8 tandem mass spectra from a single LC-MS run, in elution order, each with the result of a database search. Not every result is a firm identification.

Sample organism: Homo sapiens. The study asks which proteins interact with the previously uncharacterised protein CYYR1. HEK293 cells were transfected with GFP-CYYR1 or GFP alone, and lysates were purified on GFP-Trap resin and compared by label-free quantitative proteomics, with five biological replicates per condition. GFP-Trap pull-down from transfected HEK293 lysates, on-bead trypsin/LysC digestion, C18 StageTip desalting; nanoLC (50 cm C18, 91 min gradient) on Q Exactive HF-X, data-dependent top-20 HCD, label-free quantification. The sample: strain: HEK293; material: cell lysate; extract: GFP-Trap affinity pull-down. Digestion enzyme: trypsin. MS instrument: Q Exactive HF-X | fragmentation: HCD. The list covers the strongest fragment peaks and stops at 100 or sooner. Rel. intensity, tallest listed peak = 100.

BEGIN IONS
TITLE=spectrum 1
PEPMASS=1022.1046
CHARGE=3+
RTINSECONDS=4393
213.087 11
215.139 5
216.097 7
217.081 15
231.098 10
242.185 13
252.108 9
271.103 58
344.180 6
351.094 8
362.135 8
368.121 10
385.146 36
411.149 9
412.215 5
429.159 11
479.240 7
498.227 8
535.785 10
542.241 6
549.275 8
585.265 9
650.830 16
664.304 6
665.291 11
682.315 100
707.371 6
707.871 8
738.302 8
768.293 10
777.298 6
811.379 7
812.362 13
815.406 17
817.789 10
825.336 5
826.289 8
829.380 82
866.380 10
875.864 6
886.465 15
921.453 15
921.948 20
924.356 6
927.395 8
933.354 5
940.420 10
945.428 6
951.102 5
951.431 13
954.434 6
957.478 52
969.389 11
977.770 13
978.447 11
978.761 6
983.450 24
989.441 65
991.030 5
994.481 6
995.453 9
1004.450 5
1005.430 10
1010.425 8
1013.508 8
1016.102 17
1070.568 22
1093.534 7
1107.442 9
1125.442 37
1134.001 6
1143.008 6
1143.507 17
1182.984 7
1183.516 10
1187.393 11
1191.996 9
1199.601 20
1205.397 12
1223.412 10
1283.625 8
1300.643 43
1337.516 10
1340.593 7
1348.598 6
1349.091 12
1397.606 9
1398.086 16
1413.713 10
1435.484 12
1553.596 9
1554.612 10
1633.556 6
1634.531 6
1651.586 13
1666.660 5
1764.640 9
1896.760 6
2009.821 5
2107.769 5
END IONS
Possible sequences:
#1 DTYSDRSGSSS[+79.9663]PDSEITELKFPSINHD [moderate, 65%]
#2 DTYSDRSGSS[+79.9663]SPDSEITELKFPSINHD [very low, 25%]
#3 DTYSDRSGS[+79.9663]SSPDSEITELKFPSINHD [very low, 5%]
These differ only in where the modification sits.
Precursor neutral mass: 3063.292 Da
Peak annotations, assuming the first: 213.087 is PD internal | 215.139 is IT internal | 217.081 is b2 | 231.098 is TE internal | 242.185 is LK internal | 252.108 is NH internal | 271.103 is y2 | 344.180 is EIT internal | 362.135 is b3-18 | 368.121 is y3-17 | 385.146 is y3 | 412.215 is PSIN internal | 429.159 is PDSE internal | 479.240 is y8^2 | 498.227 is y4 | 535.785 is y9^2 | 542.241 is PDSEI internal | 549.275 is PSINH internal | 585.265 is y5 | 650.830 is y11^2 | 664.304 is y6-18 | 665.291 is y6-17 | 682.315 is y6 | 707.371 is y12^2 | 707.871 is y12^2 isotope | 738.302 is b6 | 777.298 is b15-98^2 | 811.379 is y7-18 | 812.362 is y7-17 | 815.406 is y14^2 | 825.336 is b7 | 826.289 is b15^2 | 829.380 is y7 | 921.453 is y16^2 | 921.948 is y16^2 isotope | 924.356 is b17-18^2 | 933.354 is b17^2 | 957.478 is y8 | 969.389 is b9 | 989.441 is prec-98^3 | 1005.430 is b19-98^2 | 1016.102 is prec-18^3 | 1070.568 is y9 | 1125.442 is b11-98 | 1143.008 is b21-98^2 | 1182.984 is b21-18^2 | 1191.996 is b21^2 | 1199.601 is y10 | 1205.397 is b11-18 | 1223.412 is b11 | 1283.625 is y11-17 | 1300.643 is y11 | 1337.516 is b13-98 | 1340.593 is b24^2 | 1348.598 is b25-98^2 | 1349.091 is b25-98^2 isotope | 1397.606 is b25^2 | 1413.713 is y12 | 1435.484 is b13 | 1553.596 is b15-98 | 1633.556 is b15-18 | 1634.531 is b15-17 | 1651.586 is b15 | 1666.660 is b16-98 | 1764.640 is b16 | 1896.760 is b18-98

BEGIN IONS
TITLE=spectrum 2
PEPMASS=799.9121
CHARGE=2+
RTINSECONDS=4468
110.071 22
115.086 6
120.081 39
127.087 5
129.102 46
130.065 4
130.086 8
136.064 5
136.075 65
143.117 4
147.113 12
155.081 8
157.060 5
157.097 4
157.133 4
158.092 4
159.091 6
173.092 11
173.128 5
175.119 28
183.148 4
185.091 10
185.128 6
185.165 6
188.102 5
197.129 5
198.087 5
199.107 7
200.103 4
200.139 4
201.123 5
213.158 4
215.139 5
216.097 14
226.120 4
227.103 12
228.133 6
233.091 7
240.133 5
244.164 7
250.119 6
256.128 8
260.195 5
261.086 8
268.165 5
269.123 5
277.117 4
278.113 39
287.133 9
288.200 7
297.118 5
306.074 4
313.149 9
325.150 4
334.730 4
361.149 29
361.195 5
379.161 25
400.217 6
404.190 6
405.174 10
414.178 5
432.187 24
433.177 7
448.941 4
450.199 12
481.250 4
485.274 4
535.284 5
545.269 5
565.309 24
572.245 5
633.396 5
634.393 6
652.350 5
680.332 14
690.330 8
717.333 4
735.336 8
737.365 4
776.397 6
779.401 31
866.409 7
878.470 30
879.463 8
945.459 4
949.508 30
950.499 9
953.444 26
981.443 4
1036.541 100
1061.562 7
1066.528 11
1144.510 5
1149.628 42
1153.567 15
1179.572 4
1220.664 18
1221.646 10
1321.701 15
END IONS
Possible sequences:
#1 YNTAISAVVDNYIR [very high, 99%]
Precursor neutral mass: 1597.810 Da; Order taken from the database: Y1-N2, N11-Y12
Peak annotations: 136.075 is immonium Y | 155.081 is TA-18 internal | 157.133 is AI-28 internal | 158.092 is y1-17 | 173.092 is TA internal | 173.128 is IS-28 internal | 175.119 is y1 | 185.128 is AI internal | 188.102 is NT-28 internal | 198.087 is NT-18 internal | 201.123 is IS internal | 216.097 is NT internal | 250.119 is a2 | 261.086 is b2-17 | 269.123 is NTA-18 internal | 278.113 is b2 | 287.133 is NTA internal | 288.200 is y2 | 361.149 is b3-18 | 379.161 is b3 | 400.217 is NTAI internal | 432.187 is b4-18 | 433.177 is b4-17 | 450.199 is b4 | 545.269 is b5-18 | 565.309 is y4 | 652.350 is y12-18^2 | 680.332 is y5 | 779.401 is y6 | 878.470 is y7 | 949.508 is y8 | 1036.541 is y9 | 1149.628 is y10 | 1220.664 is y11 | 1321.701 is y12

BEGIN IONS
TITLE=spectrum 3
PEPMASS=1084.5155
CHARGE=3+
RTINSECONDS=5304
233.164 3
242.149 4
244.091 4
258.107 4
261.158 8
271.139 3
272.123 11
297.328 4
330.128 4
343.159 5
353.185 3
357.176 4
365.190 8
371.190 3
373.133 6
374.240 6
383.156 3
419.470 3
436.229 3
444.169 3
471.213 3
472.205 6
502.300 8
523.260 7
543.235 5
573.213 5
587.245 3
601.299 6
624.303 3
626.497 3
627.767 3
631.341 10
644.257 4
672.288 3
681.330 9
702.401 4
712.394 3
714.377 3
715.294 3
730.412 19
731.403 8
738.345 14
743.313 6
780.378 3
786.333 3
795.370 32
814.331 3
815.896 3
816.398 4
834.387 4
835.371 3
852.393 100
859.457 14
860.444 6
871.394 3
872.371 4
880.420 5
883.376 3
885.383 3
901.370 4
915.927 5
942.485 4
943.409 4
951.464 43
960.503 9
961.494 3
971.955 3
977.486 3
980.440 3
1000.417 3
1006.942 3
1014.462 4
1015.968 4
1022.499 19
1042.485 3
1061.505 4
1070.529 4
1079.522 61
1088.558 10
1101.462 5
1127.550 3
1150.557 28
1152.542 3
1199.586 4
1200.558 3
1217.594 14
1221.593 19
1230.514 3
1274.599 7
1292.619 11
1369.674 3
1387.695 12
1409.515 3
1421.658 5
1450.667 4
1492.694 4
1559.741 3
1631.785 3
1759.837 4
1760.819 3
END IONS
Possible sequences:
#1 FLLQEVETQEGLGDAEAEAAAGAVGGGGTSAW[+3.9949]R [high, 90%]
Precursor neutral mass: 3250.525 Da; Order taken from the database: F1-L2, G11-L12, G13-D14, A15-E16, W32-R33
Peak annotations: 233.164 is a2 | 242.149 is LQ internal | 244.091 is GDA internal | 258.107 is QE internal | 261.158 is b2 | 271.139 is AAAG internal | 272.123 is AEA internal | 330.128 is EAE internal | 343.159 is GLGD internal | 357.176 is QEV internal | 365.190 is y2 | 371.190 is LQE internal | 373.133 is GDAE internal | 374.240 is b3 | 436.229 is y3 | 502.300 is b4 | 523.260 is y4 | 624.303 is y5 | 631.341 is b5 | 681.330 is y6 | 712.394 is b6-18 | 730.412 is b6 | 738.345 is y7 | 795.370 is y8 | 834.387 is y9-18 | 835.371 is y9-17 | 852.393 is y9 | 859.457 is b7 | 942.485 is b8-18 | 951.464 is y10 | 960.503 is b8 | 1022.499 is y11 | 1061.505 is y12-18 | 1079.522 is y12 | 1088.558 is b9 | 1150.557 is y13 | 1199.586 is b10-18 | 1200.558 is b10-17 | 1217.594 is b10 | 1221.593 is y14 | 1274.599 is y15-18 | 1292.619 is y15 | 1369.674 is b12-18 | 1387.695 is b12 | 1421.658 is y16 | 1492.694 is y17 | 1559.741 is b14 | 1759.837 is b16

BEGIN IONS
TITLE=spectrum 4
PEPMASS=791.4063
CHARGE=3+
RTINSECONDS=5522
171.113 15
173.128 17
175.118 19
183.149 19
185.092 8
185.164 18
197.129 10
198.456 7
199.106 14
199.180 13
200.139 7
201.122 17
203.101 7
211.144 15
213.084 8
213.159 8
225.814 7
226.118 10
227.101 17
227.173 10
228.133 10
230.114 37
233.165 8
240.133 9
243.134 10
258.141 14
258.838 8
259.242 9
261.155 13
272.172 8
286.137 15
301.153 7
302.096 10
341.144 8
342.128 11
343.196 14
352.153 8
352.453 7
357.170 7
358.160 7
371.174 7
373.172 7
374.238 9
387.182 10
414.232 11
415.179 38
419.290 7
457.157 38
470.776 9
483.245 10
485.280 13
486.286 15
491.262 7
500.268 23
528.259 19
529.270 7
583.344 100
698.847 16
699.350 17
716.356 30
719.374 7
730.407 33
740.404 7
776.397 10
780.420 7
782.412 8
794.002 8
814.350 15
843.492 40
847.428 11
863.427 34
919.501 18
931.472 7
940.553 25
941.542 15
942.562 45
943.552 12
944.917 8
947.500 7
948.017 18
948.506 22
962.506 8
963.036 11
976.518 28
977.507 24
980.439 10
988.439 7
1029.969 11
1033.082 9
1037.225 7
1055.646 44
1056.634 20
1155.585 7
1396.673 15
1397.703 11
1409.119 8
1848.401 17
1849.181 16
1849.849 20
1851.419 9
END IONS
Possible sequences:
#1 KEDPFVFIPEDDPLFPPIEK [very high, 99%]
Precursor neutral mass: 2371.197 Da; Order taken from the database: K1-E2, P4-V6, P9-D12, P17-K20
Peak annotations: 227.101 is b4-17^2 | 240.133 is b2-18 | 258.141 is b2 | 342.128 is EDP internal | 373.172 is b3 | 457.157 is PEDD internal | 470.776 is y8^2 | 486.286 is y4 | 491.262 is PFVF internal | 583.344 is y5 | 698.847 is y12^2 | 699.350 is y12^2 isotope | 716.356 is b6 | 730.407 is y6 | 843.492 is y7 | 863.427 is b7 | 940.553 is y8 | 948.506 is a8 | 976.518 is b8 | 1396.673 is y12

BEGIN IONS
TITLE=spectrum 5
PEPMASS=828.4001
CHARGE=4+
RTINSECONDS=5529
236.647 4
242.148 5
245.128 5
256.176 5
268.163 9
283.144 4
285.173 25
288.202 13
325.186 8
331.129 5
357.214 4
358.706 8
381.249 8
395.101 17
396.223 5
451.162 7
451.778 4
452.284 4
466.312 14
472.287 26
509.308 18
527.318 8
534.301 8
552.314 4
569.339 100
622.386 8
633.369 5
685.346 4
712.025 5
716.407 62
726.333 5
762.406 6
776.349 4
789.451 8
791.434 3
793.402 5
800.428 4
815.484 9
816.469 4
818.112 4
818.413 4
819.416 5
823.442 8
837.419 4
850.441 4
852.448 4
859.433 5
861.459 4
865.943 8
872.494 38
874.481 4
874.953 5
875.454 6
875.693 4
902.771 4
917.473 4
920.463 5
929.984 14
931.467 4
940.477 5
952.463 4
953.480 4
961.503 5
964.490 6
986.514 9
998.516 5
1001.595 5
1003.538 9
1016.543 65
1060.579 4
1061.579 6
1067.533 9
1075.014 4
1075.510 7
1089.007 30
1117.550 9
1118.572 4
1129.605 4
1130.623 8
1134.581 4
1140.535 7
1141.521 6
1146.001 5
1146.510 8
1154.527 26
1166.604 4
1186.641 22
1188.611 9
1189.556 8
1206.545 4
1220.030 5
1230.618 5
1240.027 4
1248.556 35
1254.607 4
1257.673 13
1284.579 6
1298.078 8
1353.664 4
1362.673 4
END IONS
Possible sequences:
#1 RVPLPPELVE[-18.0106]QFGHM[+15.9949]QCNCMMGVFPPISR [very low, 30%]
#2 none of these [moderate, 70%]
Precursor neutral mass: 3309.571 Da
Peak annotations: 236.647 is y4^2 | 245.128 is y2-17 | 256.176 is b2 | 285.173 is y5^2 | 358.706 is y6^2 | 451.778 is b8^2 | 466.312 is b4 | 472.287 is y4 | 552.314 is y5-17 | 569.339 is y5 | 716.407 is y6 | 726.333 is b19^3 | 789.451 is b7 | 791.434 is b14^2 | 815.484 is y7 | 872.494 is y8 | 920.463 is b16-17^2 | 986.514 is y9-17 | 1001.595 is b9 | 1003.538 is y9 | 1089.007 is b19^2 | 1117.550 is y10-17 | 1134.581 is y10 | 1146.001 is b20-17^2 | 1146.510 is b20-17^2 isotope | 1154.527 is b20^2 | 1220.030 is b21^2 | 1240.027 is b22-17^2 | 1248.556 is b22^2 | 1298.078 is b23^2

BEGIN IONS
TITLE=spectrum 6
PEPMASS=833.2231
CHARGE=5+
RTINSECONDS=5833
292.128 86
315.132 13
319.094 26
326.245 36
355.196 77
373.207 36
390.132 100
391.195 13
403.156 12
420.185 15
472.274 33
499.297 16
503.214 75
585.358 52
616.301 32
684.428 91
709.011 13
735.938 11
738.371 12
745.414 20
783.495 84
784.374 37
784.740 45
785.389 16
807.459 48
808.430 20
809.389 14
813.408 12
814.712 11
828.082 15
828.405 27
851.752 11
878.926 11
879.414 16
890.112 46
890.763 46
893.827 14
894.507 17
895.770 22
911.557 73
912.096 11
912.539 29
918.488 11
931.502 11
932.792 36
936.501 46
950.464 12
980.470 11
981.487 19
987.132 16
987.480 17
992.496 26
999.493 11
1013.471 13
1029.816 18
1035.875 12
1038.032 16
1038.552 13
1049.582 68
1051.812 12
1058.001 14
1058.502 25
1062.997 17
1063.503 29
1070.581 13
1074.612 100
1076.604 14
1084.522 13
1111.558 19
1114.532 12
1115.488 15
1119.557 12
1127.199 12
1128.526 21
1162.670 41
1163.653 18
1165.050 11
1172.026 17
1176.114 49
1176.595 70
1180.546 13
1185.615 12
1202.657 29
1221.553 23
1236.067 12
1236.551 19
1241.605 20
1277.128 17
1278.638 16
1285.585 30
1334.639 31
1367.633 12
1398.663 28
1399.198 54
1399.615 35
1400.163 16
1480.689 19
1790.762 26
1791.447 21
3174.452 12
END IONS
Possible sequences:
#1 ILVLDDTNHERERLEQLFEMADQYQYQVVLVEPK picked at isotope +1 [moderate, 80%]
#2 ILVLDDTNHERERLEQLFEMADQ[+0.9840]YQYQVVLVEPK [very low, 10%]
#3 none of these [very low, 10%]
Deamidation and a 13C precursor both add about 1 Da.
Precursor neutral mass: 4161.079 Da (M+1 peak)
Peak annotations, assuming the first: 326.245 is b3 | 355.196 is y3-18 | 373.207 is y3 | 391.195 is YQV internal | 420.185 is QYQ internal | 472.274 is y4 | 585.358 is y5 | 684.428 is y6 | 783.495 is y7 | 828.082 is b20^3 | 851.752 is b21^3 | 890.112 is b22^3 | 894.507 is y8-17 | 911.557 is y8 | 932.792 is b23^3 | 981.487 is b16^2 | 987.132 is b24^3 | 1029.816 is b25^3 | 1038.032 is b17^2 | 1074.612 is y9 | 1111.558 is b18^2 | 1176.114 is b19^2 | 1202.657 is y10 | 1241.605 is b20^2 | 1277.128 is b21^2 | 1334.639 is b22^2 | 1398.663 is b23^2

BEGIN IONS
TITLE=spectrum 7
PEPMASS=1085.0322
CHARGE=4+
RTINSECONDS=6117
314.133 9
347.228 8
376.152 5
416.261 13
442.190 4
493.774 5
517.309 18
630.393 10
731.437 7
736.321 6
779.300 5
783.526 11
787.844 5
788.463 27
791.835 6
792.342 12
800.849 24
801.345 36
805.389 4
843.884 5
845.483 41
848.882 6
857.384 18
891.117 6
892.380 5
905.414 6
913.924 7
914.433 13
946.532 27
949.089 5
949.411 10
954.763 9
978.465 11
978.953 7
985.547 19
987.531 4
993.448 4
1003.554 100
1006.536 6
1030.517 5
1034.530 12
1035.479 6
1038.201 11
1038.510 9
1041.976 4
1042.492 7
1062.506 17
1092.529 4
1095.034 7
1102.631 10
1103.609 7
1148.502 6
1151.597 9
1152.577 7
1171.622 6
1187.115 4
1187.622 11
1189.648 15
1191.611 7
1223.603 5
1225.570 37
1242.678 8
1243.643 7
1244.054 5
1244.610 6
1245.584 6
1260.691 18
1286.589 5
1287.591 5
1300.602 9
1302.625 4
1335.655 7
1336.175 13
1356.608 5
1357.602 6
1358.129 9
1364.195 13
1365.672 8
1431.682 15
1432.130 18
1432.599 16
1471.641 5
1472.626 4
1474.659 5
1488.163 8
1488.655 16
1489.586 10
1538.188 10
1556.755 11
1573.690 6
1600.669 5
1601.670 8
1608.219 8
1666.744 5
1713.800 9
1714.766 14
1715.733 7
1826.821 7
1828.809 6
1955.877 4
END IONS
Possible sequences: unassigned
Precursor neutral mass: 4336.100 Da

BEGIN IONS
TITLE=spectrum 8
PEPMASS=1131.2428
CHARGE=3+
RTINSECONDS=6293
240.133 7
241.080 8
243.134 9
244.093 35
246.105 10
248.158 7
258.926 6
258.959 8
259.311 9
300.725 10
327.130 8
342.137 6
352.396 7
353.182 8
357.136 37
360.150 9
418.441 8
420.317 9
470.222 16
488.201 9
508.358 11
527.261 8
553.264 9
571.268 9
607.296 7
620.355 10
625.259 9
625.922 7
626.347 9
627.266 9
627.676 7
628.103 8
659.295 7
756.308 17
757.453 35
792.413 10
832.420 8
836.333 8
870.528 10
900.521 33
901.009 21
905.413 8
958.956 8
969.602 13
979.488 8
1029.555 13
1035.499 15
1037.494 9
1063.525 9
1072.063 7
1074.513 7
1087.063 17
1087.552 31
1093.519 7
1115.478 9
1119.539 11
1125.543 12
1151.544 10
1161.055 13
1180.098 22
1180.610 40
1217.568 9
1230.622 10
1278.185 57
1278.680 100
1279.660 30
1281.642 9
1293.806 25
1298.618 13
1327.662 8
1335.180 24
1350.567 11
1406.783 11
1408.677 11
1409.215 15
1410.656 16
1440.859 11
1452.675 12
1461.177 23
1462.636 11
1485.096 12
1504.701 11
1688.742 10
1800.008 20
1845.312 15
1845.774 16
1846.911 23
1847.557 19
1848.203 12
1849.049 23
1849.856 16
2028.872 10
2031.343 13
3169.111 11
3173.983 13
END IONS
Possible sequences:
#1 TSQGNSFNPVWDEEPFDFPKVVLPTLASLR picked at isotope +1 [high, 90%]
Precursor neutral mass: 3390.707 Da (M+1 peak); Order taken from the database: T1-N5, S6-F7, P9-V10, F16-D17, P19-V21, P24-R30
Peak annotations: 357.136 is b4-17 | 360.150 is PFD internal | 488.201 is b5 | 627.266 is PVWDE internal | 756.308 is PVWDEE internal | 757.453 is y7 | 836.333 is b8 | 870.528 is y8 | 900.521 is y16^2 | 969.602 is y9 | 1029.555 is y18^2 | 1087.063 is y19^2 | 1180.098 is y20^2 | 1180.610 is y20^2 isotope | 1278.185 is y22^2 | 1278.680 is y22^2 isotope | 1293.806 is y12 | 1335.180 is y23^2 | 1440.859 is y13 | 1462.636 is b13 | 1688.742 is b15 | 1800.008 is y16